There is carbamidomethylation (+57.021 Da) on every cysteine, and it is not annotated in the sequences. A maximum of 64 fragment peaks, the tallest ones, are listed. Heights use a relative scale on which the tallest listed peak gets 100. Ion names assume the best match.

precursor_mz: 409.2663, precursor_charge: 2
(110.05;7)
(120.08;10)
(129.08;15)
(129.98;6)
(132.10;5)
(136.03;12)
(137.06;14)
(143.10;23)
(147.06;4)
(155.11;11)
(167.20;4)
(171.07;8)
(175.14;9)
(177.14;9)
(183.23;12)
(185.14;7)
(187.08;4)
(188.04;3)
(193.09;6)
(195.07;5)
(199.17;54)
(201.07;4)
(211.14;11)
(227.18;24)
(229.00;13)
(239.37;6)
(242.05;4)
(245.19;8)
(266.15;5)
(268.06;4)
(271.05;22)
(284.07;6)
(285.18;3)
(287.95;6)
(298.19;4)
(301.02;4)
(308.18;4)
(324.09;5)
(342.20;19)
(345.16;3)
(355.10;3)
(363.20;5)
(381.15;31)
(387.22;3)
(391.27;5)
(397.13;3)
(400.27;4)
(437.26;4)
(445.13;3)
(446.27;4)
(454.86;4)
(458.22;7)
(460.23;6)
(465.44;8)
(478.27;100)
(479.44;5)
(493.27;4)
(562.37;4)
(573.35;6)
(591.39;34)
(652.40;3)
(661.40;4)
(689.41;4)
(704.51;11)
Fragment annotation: y4 = 478.27 | a2 = 199.17 | y5 = 591.39 | y3 = 381.15 | b2 = 227.18 | y1-H2O = 137.06 | y6 = 704.51 | y1 = 155.11 | y5-H2O = 573.35 | y2 = 284.07 | y4-H2O = 460.23 | y2-H2O = 266.15 | y4 iso1 = 479.44 | y3-H2O = 363.20 | b4 = 437.26
Matches:
- IILPPEK(+8.01), secure, 99%
Mods: a heavy SILAC label on K7
Molecular formula: C33[13C]6H68N6[15N]2O10
Error: -2.4 ppm
Protein match: Elongation factor Tu, mitochondrial (TUFM, P49411)
Protein positions: 392-398
Organism: Homo sapiens
Precursor neutral mass: 816.518 Da

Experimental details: Species of origin: Homo sapiens. Recorded for this sample: strain: HEK293 Flp-In T-REx; material: whole cell lysate; medium: SILAC DMEM high glucose with 10% dialyzed FBS; time: 72 h after siRNA transfection; silac mix: TRABD siRNA versus non-targeting siRNA. Proteins were cut into peptides with trypsin. Spectra were acquired by HCD fragmentation; the instrument was Orbitrap Ascend. Fragments were measured at unit resolution, so match them within 0.5 m/z.